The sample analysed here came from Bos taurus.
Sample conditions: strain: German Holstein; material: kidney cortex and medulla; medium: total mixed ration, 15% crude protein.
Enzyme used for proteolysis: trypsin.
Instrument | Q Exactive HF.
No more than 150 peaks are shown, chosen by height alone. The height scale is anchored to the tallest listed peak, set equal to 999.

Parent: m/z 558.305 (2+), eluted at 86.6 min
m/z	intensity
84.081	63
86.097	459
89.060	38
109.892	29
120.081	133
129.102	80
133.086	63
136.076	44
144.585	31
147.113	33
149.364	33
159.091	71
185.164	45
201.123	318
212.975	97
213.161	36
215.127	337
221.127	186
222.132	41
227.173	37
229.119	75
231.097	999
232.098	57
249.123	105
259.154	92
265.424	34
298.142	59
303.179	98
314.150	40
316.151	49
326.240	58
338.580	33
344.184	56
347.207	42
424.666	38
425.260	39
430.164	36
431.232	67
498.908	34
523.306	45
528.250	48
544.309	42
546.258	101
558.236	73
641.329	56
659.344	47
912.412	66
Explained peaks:
231.097	y2 +PD
344.184	y3 +L
229.119	b2 +DL
316.151	b3 +S
546.258	b5 +MV
659.344	b6 +I
298.142	b3-H2O
528.250	b5-H2O
641.329	b6-H2O
201.123	a2
185.164	int(VI-CO)
213.161	int(VI)
431.232	int(LSMV)
86.097	L/I immonium
232.098	y2+i
Peptide candidates:
1. DLSMVILLPD (99%)
Elemental formula: C50H86N10O16S; Calculated mass: 1114.5944 Da; Share of listed intensity explained: 53%; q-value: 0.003; Protein: Leukocyte elastase inhibitor (SERPINB1, Q1JPB0); Precursor neutral mass: 1114.595 Da; Termini: one end was not made by the enzyme; Residues whose order the peaks leave open: D1-L2, M4-V5, P9-D10